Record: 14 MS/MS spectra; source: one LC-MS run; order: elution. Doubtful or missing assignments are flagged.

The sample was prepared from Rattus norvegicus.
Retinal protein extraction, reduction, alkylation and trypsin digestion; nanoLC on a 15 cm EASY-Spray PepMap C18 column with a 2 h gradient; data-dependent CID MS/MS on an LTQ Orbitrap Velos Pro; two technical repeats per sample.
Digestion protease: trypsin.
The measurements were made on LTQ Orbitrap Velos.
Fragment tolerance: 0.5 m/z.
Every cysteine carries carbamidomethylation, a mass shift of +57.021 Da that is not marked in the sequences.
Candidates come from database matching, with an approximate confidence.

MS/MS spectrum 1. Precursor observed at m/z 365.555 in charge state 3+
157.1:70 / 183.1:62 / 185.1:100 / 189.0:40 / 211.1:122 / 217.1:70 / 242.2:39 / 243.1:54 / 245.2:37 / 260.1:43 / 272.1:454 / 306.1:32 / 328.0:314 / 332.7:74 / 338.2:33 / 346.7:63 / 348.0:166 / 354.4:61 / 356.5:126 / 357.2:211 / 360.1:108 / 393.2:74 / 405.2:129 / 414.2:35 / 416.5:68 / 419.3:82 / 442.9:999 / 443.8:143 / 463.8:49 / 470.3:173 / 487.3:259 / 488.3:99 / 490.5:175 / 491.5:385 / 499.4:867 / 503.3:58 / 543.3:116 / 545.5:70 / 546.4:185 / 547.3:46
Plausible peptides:
1) IPPPLVHGKH	0.85
Peak assignments:
157.1:70 unassigned / 183.1:62 a2 / 185.1:100 unassigned / 189.0:40 unassigned / 211.1:122 b2 / 217.1:70 unassigned / 242.2:39 unassigned / 243.1:54 unassigned / 245.2:37 unassigned / 260.1:43 unassigned / 272.1:454 unassigned / 306.1:32 unassigned / 328.0:314 y9+++ / 332.7:74 unassigned / 338.2:33 unassigned / 346.7:63 unassigned / 348.0:166 unassigned / 354.4:61 unassigned / 356.5:126 unassigned / 357.2:211 unassigned / 360.1:108 unassigned / 393.2:74 unassigned / 405.2:129 b4 / 414.2:35 unassigned / 416.5:68 unassigned / 419.3:82 unassigned / 442.9:999 y8++ / 443.8:143 unassigned / 463.8:49 unassigned / 470.3:173 b9++ / 487.3:259 unassigned / 488.3:99 unassigned / 490.5:175 unassigned / 491.5:385 y9++ / 499.4:867 unassigned / 503.3:58 unassigned / 543.3:116 unassigned / 545.5:70 unassigned / 546.4:185 unassigned / 547.3:46 unassigned

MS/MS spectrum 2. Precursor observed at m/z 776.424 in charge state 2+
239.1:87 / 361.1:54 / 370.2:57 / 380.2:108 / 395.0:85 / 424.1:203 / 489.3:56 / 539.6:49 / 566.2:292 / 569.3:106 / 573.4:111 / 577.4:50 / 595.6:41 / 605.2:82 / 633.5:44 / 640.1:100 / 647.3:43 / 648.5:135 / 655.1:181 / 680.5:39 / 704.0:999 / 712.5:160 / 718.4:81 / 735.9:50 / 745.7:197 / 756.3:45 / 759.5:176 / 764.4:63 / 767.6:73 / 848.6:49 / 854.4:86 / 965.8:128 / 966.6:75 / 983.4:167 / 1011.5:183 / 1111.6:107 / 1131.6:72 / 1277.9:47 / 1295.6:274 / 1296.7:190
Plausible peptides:
1) KQPSKEPSEVPTPK	0.99
Peak assignments:
239.1:87 b2-H2O / 361.1:54 unassigned / 370.2:57 y7-H2O++ / 380.2:108 unassigned / 395.0:85 unassigned / 424.1:203 b4-NH3 / 489.3:56 unassigned / 539.6:49 unassigned / 566.2:292 unassigned / 569.3:106 b5 / 573.4:111 unassigned / 577.4:50 unassigned / 595.6:41 unassigned / 605.2:82 unassigned / 633.5:44 unassigned / 640.1:100 unassigned / 647.3:43 unassigned / 648.5:135 y12++ / 655.1:181 b12++ / 680.5:39 b6-H2O / 704.0:999 unassigned / 712.5:160 y13++ / 718.4:81 unassigned / 735.9:50 unassigned / 745.7:197 unassigned / 756.3:45 unassigned / 759.5:176 unassigned / 764.4:63 unassigned / 767.6:73 parent-H2O++ / 848.6:49 unassigned / 854.4:86 y8 / 965.8:128 unassigned / 966.6:75 unassigned / 983.4:167 y9 / 1011.5:183 b9 / 1111.6:107 y10 / 1131.6:72 unassigned / 1277.9:47 unassigned / 1295.6:274 y12 / 1296.7:190 y12 isotope

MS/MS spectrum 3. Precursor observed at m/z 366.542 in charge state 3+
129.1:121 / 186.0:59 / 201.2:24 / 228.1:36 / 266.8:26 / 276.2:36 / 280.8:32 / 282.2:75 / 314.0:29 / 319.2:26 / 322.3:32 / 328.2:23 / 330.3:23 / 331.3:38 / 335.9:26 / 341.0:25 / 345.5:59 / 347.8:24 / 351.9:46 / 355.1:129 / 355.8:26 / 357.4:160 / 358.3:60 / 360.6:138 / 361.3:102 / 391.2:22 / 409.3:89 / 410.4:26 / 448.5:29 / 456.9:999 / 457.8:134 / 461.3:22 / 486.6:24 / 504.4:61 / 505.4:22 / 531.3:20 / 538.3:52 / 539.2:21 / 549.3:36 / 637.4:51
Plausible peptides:
1) GKFKVESFR	0.99
Peak assignments:
129.1:121 unassigned / 186.0:59 unassigned / 201.2:24 unassigned / 228.1:36 unassigned / 266.8:26 unassigned / 276.2:36 unassigned / 280.8:32 b5++ / 282.2:75 unassigned / 314.0:29 unassigned / 319.2:26 y5++ / 322.3:32 y2 / 328.2:23 unassigned / 330.3:23 unassigned / 331.3:38 unassigned / 335.9:26 unassigned / 341.0:25 unassigned / 345.5:59 unassigned / 347.8:24 unassigned / 351.9:46 unassigned / 355.1:129 unassigned / 355.8:26 unassigned / 357.4:160 unassigned / 358.3:60 unassigned / 360.6:138 parent-H2O+++ / 361.3:102 unassigned / 391.2:22 unassigned / 409.3:89 y3 / 410.4:26 y3 isotope / 448.5:29 unassigned / 456.9:999 y7++ / 457.8:134 unassigned / 461.3:22 b4 / 486.6:24 unassigned / 504.4:61 unassigned / 505.4:22 unassigned / 531.3:20 unassigned / 538.3:52 y4 / 539.2:21 y4 isotope / 549.3:36 unassigned / 637.4:51 y5

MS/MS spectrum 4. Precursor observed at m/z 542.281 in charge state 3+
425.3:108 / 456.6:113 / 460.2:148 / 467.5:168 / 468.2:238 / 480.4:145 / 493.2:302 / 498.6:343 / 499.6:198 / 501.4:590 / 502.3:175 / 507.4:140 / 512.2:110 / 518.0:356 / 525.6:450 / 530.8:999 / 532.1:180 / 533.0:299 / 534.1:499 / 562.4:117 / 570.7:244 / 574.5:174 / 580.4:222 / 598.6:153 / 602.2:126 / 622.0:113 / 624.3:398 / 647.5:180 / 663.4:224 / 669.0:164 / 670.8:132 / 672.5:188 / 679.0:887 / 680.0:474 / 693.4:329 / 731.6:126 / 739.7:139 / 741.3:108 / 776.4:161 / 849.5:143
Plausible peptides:
1) MHNQIPQITSDGKR	0.90
Peak assignments:
425.3:108 b7++ / 456.6:113 unassigned / 460.2:148 unassigned / 467.5:168 unassigned / 468.2:238 unassigned / 480.4:145 unassigned / 493.2:302 unassigned / 498.6:343 unassigned / 499.6:198 unassigned / 501.4:590 y9++ / 502.3:175 unassigned / 507.4:140 unassigned / 512.2:110 unassigned / 518.0:356 unassigned / 525.6:450 unassigned / 530.8:999 unassigned / 532.1:180 unassigned / 533.0:299 unassigned / 534.1:499 unassigned / 562.4:117 y5 / 570.7:244 unassigned / 574.5:174 unassigned / 580.4:222 unassigned / 598.6:153 unassigned / 602.2:126 unassigned / 622.0:113 y11++ / 624.3:398 b5 / 647.5:180 unassigned / 663.4:224 y6 / 669.0:164 unassigned / 670.8:132 unassigned / 672.5:188 unassigned / 679.0:887 y12++ / 680.0:474 unassigned / 693.4:329 unassigned / 731.6:126 unassigned / 739.7:139 unassigned / 741.3:108 unassigned / 776.4:161 y7 / 849.5:143 b7

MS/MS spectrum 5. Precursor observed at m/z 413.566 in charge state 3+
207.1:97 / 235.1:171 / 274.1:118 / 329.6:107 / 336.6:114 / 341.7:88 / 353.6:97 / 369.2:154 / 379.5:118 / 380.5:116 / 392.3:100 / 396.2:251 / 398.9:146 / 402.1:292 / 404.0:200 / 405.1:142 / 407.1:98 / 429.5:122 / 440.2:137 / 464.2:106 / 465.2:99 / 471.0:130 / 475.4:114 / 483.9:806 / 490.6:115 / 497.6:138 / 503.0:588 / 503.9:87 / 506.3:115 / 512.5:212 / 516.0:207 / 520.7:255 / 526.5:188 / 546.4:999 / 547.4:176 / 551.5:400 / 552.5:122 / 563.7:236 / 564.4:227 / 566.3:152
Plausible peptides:
1) FSM[Oxidation]VIDKGVVK	0.98
Peak assignments:
207.1:97 a2 / 235.1:171 b2 / 274.1:118 unassigned / 329.6:107 unassigned / 336.6:114 unassigned / 341.7:88 unassigned / 353.6:97 unassigned / 369.2:154 unassigned / 379.5:118 unassigned / 380.5:116 unassigned / 392.3:100 unassigned / 396.2:251 unassigned / 398.9:146 unassigned / 402.1:292 y4 / 404.0:200 unassigned / 405.1:142 unassigned / 407.1:98 unassigned / 429.5:122 y8++ / 440.2:137 unassigned / 464.2:106 unassigned / 465.2:99 unassigned / 471.0:130 unassigned / 475.4:114 unassigned / 483.9:806 unassigned / 490.6:115 unassigned / 497.6:138 unassigned / 503.0:588 y9++ / 503.9:87 unassigned / 506.3:115 unassigned / 512.5:212 unassigned / 516.0:207 unassigned / 520.7:255 unassigned / 526.5:188 unassigned / 546.4:999 y10++ / 547.4:176 unassigned / 551.5:400 unassigned / 552.5:122 unassigned / 563.7:236 unassigned / 564.4:227 unassigned / 566.3:152 unassigned

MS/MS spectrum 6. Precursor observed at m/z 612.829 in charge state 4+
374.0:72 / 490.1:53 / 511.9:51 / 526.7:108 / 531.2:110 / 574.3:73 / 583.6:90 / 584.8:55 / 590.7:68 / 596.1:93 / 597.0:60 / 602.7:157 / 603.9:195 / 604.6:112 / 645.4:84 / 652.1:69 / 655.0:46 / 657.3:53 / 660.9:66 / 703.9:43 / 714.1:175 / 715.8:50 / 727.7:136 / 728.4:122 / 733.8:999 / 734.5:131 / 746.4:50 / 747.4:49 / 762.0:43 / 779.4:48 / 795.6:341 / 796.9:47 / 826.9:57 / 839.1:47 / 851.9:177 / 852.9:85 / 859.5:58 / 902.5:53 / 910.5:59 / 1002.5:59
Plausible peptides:
1) IHHGAIEDKQPEAYLTAADLKK	0.90
Peak assignments:
374.0:72 unassigned / 490.1:53 unassigned / 511.9:51 y9++ / 526.7:108 unassigned / 531.2:110 unassigned / 574.3:73 y5 / 583.6:90 unassigned / 584.8:55 unassigned / 590.7:68 unassigned / 596.1:93 unassigned / 597.0:60 unassigned / 602.7:157 unassigned / 603.9:195 unassigned / 604.6:112 unassigned / 645.4:84 y6 / 652.1:69 unassigned / 655.0:46 unassigned / 657.3:53 unassigned / 660.9:66 unassigned / 703.9:43 unassigned / 714.1:175 b13++ / 715.8:50 unassigned / 727.7:136 unassigned / 728.4:122 y7-H2O / 733.8:999 y20+++ / 734.5:131 unassigned / 746.4:50 y7 / 747.4:49 unassigned / 762.0:43 unassigned / 779.4:48 unassigned / 795.6:341 b14++ / 796.9:47 unassigned / 826.9:57 unassigned / 839.1:47 unassigned / 851.9:177 b15++ / 852.9:85 unassigned / 859.5:58 y8 / 902.5:53 b16++ / 910.5:59 y16++ / 1002.5:59 y18++

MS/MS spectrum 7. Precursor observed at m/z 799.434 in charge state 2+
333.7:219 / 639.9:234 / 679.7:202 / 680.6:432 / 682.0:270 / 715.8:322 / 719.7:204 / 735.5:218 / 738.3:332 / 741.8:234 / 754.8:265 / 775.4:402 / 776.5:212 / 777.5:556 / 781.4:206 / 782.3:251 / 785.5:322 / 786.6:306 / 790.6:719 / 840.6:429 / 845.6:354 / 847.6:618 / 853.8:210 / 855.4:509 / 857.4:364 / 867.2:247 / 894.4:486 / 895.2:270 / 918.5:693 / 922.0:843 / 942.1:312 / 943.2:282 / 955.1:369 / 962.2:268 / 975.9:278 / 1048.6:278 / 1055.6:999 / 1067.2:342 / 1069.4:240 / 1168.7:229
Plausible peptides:
1) STQLLHAAAAEASLSK	0.90
Peak assignments:
333.7:219 unassigned / 639.9:234 unassigned / 679.7:202 unassigned / 680.6:432 b6 / 682.0:270 unassigned / 715.8:322 unassigned / 719.7:204 unassigned / 735.5:218 unassigned / 738.3:332 unassigned / 741.8:234 unassigned / 754.8:265 unassigned / 775.4:402 unassigned / 776.5:212 unassigned / 777.5:556 unassigned / 781.4:206 unassigned / 782.3:251 unassigned / 785.5:322 unassigned / 786.6:306 unassigned / 790.6:719 parent-H2O++ / 840.6:429 unassigned / 845.6:354 unassigned / 847.6:618 y9 / 853.8:210 unassigned / 855.4:509 unassigned / 857.4:364 unassigned / 867.2:247 unassigned / 894.4:486 unassigned / 895.2:270 unassigned / 918.5:693 y10 / 922.0:843 unassigned / 942.1:312 unassigned / 943.2:282 unassigned / 955.1:369 unassigned / 962.2:268 unassigned / 975.9:278 unassigned / 1048.6:278 unassigned / 1055.6:999 y11 / 1067.2:342 unassigned / 1069.4:240 unassigned / 1168.7:229 y12

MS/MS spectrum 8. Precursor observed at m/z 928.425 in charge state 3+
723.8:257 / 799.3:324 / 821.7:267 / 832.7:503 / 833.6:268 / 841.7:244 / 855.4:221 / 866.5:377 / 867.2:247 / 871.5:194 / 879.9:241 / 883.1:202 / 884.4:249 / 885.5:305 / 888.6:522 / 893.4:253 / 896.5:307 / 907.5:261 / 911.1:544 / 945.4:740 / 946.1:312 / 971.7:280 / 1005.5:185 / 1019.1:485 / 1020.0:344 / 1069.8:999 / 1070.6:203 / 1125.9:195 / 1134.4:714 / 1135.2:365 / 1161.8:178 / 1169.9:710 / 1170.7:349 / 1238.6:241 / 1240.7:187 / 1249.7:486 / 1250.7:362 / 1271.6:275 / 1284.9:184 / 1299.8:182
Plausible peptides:
1) VSVCAETFNPDEEEDNDPRVVHPK	0.90
Peak assignments:
723.8:257 unassigned / 799.3:324 unassigned / 821.7:267 unassigned / 832.7:503 y7 / 833.6:268 y7 isotope / 841.7:244 unassigned / 855.4:221 unassigned / 866.5:377 unassigned / 867.2:247 unassigned / 871.5:194 unassigned / 879.9:241 unassigned / 883.1:202 unassigned / 884.4:249 unassigned / 885.5:305 unassigned / 888.6:522 y15++ / 893.4:253 unassigned / 896.5:307 unassigned / 907.5:261 unassigned / 911.1:544 unassigned / 945.4:740 y16++ / 946.1:312 unassigned / 971.7:280 unassigned / 1005.5:185 unassigned / 1019.1:485 y17++ / 1020.0:344 unassigned / 1069.8:999 y18++ / 1070.6:203 unassigned / 1125.9:195 unassigned / 1134.4:714 y19++ / 1135.2:365 unassigned / 1161.8:178 unassigned / 1169.9:710 y20++ / 1170.7:349 unassigned / 1238.6:241 unassigned / 1240.7:187 y21-H2O++ / 1249.7:486 y21++ / 1250.7:362 unassigned / 1271.6:275 unassigned / 1284.9:184 unassigned / 1299.8:182 unassigned

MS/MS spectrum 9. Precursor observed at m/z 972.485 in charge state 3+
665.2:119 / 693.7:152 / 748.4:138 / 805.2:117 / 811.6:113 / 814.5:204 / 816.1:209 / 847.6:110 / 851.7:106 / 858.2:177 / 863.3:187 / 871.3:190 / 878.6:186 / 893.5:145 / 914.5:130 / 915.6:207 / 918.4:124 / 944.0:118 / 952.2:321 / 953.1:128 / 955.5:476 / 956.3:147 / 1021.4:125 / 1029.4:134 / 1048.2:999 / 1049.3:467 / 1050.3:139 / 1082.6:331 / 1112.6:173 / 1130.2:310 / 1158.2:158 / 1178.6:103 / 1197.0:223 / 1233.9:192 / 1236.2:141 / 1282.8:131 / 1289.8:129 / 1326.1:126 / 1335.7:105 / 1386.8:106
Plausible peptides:
1) TYEEGLKHEANNLQLKEGLQNMEAR	0.99
Peak assignments:
665.2:119 unassigned / 693.7:152 unassigned / 748.4:138 y6 / 805.2:117 unassigned / 811.6:113 unassigned / 814.5:204 b14++ / 816.1:209 unassigned / 847.6:110 unassigned / 851.7:106 unassigned / 858.2:177 unassigned / 863.3:187 unassigned / 871.3:190 b15++ / 878.6:186 unassigned / 893.5:145 unassigned / 914.5:130 unassigned / 915.6:207 unassigned / 918.4:124 y8 / 944.0:118 unassigned / 952.2:321 unassigned / 953.1:128 unassigned / 955.5:476 unassigned / 956.3:147 unassigned / 1021.4:125 unassigned / 1029.4:134 unassigned / 1048.2:999 y18++ / 1049.3:467 unassigned / 1050.3:139 unassigned / 1082.6:331 unassigned / 1112.6:173 unassigned / 1130.2:310 unassigned / 1158.2:158 unassigned / 1178.6:103 unassigned / 1197.0:223 unassigned / 1233.9:192 unassigned / 1236.2:141 unassigned / 1282.8:131 unassigned / 1289.8:129 unassigned / 1326.1:126 y23++ / 1335.7:105 b23++ / 1386.8:106 b12

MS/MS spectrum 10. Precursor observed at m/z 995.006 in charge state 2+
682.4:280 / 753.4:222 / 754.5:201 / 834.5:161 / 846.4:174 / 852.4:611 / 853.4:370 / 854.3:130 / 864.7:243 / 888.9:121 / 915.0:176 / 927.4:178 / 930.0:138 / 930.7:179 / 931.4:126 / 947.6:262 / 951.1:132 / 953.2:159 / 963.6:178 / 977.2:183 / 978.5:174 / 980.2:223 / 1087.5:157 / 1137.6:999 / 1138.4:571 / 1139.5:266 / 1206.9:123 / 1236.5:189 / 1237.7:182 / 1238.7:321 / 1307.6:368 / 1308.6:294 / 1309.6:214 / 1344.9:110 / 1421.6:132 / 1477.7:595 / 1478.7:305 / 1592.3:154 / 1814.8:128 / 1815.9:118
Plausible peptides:
1) GFGHIGIAVPDVYEACKR	0.90
Peak assignments:
682.4:280 b7 / 753.4:222 b8 / 754.5:201 unassigned / 834.5:161 b9-H2O / 846.4:174 unassigned / 852.4:611 b9 / 853.4:370 b9 isotope / 854.3:130 unassigned / 864.7:243 y15++ / 888.9:121 unassigned / 915.0:176 unassigned / 927.4:178 unassigned / 930.0:138 unassigned / 930.7:179 unassigned / 931.4:126 b10-H2O / 947.6:262 unassigned / 951.1:132 unassigned / 953.2:159 unassigned / 963.6:178 unassigned / 977.2:183 unassigned / 978.5:174 unassigned / 980.2:223 unassigned / 1087.5:157 unassigned / 1137.6:999 y9 / 1138.4:571 y9 isotope / 1139.5:266 unassigned / 1206.9:123 unassigned / 1236.5:189 y10 / 1237.7:182 y10 isotope / 1238.7:321 unassigned / 1307.6:368 y11 / 1308.6:294 unassigned / 1309.6:214 unassigned / 1344.9:110 unassigned / 1421.6:132 unassigned / 1477.7:595 y13 / 1478.7:305 y13 isotope / 1592.3:154 unassigned / 1814.8:128 b17 / 1815.9:118 b17 isotope

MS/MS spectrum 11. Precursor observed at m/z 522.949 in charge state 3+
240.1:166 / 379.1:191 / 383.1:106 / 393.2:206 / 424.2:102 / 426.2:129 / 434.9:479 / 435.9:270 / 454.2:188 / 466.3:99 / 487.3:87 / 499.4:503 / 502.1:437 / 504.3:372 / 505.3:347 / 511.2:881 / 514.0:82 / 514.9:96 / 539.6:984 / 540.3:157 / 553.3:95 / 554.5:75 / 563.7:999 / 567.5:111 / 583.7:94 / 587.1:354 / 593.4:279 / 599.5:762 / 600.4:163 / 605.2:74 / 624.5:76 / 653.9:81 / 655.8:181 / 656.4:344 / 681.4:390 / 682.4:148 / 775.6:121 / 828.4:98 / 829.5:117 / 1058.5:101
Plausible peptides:
1) QQIAEEFKTLFGR	0.99
Peak assignments:
240.1:166 b2-NH3 / 379.1:191 y3 / 383.1:106 unassigned / 393.2:206 unassigned / 424.2:102 unassigned / 426.2:129 unassigned / 434.9:479 y7++ / 435.9:270 unassigned / 454.2:188 unassigned / 466.3:99 unassigned / 487.3:87 unassigned / 499.4:503 y8++ / 502.1:437 unassigned / 504.3:372 unassigned / 505.3:347 unassigned / 511.2:881 unassigned / 514.0:82 unassigned / 514.9:96 unassigned / 539.6:984 unassigned / 540.3:157 unassigned / 553.3:95 b5-NH3 / 554.5:75 unassigned / 563.7:999 y9++ / 567.5:111 unassigned / 583.7:94 unassigned / 587.1:354 unassigned / 593.4:279 y5 / 599.5:762 y10++ / 600.4:163 unassigned / 605.2:74 unassigned / 624.5:76 unassigned / 653.9:81 unassigned / 655.8:181 y11++ / 656.4:344 unassigned / 681.4:390 unassigned / 682.4:148 unassigned / 775.6:121 unassigned / 828.4:98 b7-H2O / 829.5:117 unassigned / 1058.5:101 unassigned

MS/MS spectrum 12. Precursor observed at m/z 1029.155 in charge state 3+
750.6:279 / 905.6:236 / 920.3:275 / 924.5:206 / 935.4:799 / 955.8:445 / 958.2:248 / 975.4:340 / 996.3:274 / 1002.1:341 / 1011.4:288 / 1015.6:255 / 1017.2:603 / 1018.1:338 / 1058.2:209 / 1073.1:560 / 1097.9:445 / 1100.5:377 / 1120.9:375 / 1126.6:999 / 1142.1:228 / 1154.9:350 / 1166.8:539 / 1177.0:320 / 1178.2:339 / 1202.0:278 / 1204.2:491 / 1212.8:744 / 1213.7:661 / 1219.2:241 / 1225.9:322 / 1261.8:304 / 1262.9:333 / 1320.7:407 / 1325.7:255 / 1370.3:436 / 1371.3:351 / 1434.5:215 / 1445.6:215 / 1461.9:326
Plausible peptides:
1) QAFTDVATGSLGQGLGAACGMAYTGKYFDK	0.60
Peak assignments:
750.6:279 unassigned / 905.6:236 y17++ / 920.3:275 unassigned / 924.5:206 unassigned / 935.4:799 unassigned / 955.8:445 unassigned / 958.2:248 unassigned / 975.4:340 unassigned / 996.3:274 unassigned / 1002.1:341 unassigned / 1011.4:288 unassigned / 1015.6:255 unassigned / 1017.2:603 unassigned / 1018.1:338 unassigned / 1058.2:209 unassigned / 1073.1:560 unassigned / 1097.9:445 y21++ / 1100.5:377 unassigned / 1120.9:375 unassigned / 1126.6:999 y22++ / 1142.1:228 unassigned / 1154.9:350 unassigned / 1166.8:539 unassigned / 1177.0:320 y23++ / 1178.2:339 unassigned / 1202.0:278 unassigned / 1204.2:491 unassigned / 1212.8:744 y24++ / 1213.7:661 unassigned / 1219.2:241 unassigned / 1225.9:322 unassigned / 1261.8:304 unassigned / 1262.9:333 unassigned / 1320.7:407 unassigned / 1325.7:255 unassigned / 1370.3:436 y27++ / 1371.3:351 unassigned / 1434.5:215 unassigned / 1445.6:215 unassigned / 1461.9:326 unassigned

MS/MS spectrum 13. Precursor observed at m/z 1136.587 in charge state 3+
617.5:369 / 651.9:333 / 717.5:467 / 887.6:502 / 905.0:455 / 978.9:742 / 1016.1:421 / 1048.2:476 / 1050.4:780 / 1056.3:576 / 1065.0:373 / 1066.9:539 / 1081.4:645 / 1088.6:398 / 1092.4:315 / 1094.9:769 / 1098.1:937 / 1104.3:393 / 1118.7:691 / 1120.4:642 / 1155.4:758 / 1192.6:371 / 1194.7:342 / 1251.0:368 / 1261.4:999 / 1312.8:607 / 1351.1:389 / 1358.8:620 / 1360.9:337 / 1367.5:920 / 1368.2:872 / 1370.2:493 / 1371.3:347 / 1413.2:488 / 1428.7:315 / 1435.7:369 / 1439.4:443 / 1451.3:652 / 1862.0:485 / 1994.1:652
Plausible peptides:
1) RFEETGQELTELLEEEKLSCVPVLVFANK	0.60
Peak assignments:
617.5:369 y11++ / 651.9:333 unassigned / 717.5:467 b12++ / 887.6:502 y8 / 905.0:455 unassigned / 978.9:742 unassigned / 1016.1:421 unassigned / 1048.2:476 unassigned / 1050.4:780 unassigned / 1056.3:576 unassigned / 1065.0:373 unassigned / 1066.9:539 unassigned / 1081.4:645 unassigned / 1088.6:398 unassigned / 1092.4:315 unassigned / 1094.9:769 unassigned / 1098.1:937 unassigned / 1104.3:393 unassigned / 1118.7:691 unassigned / 1120.4:642 unassigned / 1155.4:758 unassigned / 1192.6:371 unassigned / 1194.7:342 unassigned / 1251.0:368 unassigned / 1261.4:999 b21++ / 1312.8:607 unassigned / 1351.1:389 unassigned / 1358.8:620 unassigned / 1360.9:337 unassigned / 1367.5:920 unassigned / 1368.2:872 unassigned / 1370.2:493 unassigned / 1371.3:347 unassigned / 1413.2:488 unassigned / 1428.7:315 unassigned / 1435.7:369 unassigned / 1439.4:443 unassigned / 1451.3:652 unassigned / 1862.0:485 y16 / 1994.1:652 unassigned

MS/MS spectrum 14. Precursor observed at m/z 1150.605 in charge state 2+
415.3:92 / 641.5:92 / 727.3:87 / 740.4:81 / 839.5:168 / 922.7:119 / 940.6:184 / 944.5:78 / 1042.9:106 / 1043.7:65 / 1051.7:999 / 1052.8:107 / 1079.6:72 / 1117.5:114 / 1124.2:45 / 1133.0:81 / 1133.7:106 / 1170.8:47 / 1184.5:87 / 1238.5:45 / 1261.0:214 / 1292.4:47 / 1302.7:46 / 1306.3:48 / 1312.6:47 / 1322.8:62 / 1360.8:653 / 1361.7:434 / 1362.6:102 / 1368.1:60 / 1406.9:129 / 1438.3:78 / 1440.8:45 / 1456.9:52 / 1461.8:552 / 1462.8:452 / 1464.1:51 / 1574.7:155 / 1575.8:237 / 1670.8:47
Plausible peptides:
1) VVPMADIITPNQFEAELLSGR	0.60
Peak assignments:
415.3:92 y4-NH3 / 641.5:92 unassigned / 727.3:87 unassigned / 740.4:81 unassigned / 839.5:168 b8 / 922.7:119 unassigned / 940.6:184 b9 / 944.5:78 unassigned / 1042.9:106 unassigned / 1043.7:65 unassigned / 1051.7:999 y19++ / 1052.8:107 unassigned / 1079.6:72 unassigned / 1117.5:114 unassigned / 1124.2:45 unassigned / 1133.0:81 unassigned / 1133.7:106 b11-H2O / 1170.8:47 unassigned / 1184.5:87 unassigned / 1238.5:45 unassigned / 1261.0:214 unassigned / 1292.4:47 unassigned / 1302.7:46 unassigned / 1306.3:48 unassigned / 1312.6:47 unassigned / 1322.8:62 unassigned / 1360.8:653 y12 / 1361.7:434 y12 isotope / 1362.6:102 unassigned / 1368.1:60 unassigned / 1406.9:129 unassigned / 1438.3:78 unassigned / 1440.8:45 unassigned / 1456.9:52 unassigned / 1461.8:552 y13 / 1462.8:452 y13 isotope / 1464.1:51 unassigned / 1574.7:155 y14 / 1575.8:237 unassigned / 1670.8:47 y15-NH3